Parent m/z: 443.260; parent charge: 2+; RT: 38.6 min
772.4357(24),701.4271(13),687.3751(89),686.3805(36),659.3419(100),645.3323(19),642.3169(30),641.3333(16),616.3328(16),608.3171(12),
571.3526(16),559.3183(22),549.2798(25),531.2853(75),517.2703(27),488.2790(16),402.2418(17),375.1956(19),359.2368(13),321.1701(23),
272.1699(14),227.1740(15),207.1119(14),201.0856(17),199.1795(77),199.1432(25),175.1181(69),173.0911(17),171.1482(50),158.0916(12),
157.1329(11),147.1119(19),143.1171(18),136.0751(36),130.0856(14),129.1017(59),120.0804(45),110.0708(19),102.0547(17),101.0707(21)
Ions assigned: 101.0707 (Q immonium); 102.0547 (E immonium); 158.0916 (y1-NH3); 175.1181 (y1); 199.1795 (a2); 227.1740 (b2); 321.1701 (y6-H2O++); 375.1956 (y3); 531.2853 (y5); 641.3333 (y6-H2O); 642.3169 (y6-NH3); 659.3419 (y6)
Possible sequences: {"LLQGVAER": 0.50, "IIQEQVR": 0.50}
More than one sequence is compatible with the scan.
Neutral mass: 884.505 Da

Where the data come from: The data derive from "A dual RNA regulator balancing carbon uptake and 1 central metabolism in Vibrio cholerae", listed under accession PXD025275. Species of origin: Vibrio cholerae O1 biovar El Tor str. N16961. Sample conditions: material: cell lysate immunoprecipitate; genotype: wild type with SPA-tagged vcdP over-expression plasmid; treatment: anti-FLAG pull-down; medium: LB; time: mid-log phase. The digest was prepared with trypsin. Precursors were fragmented using HCD; instrument: Q Exactive Plus.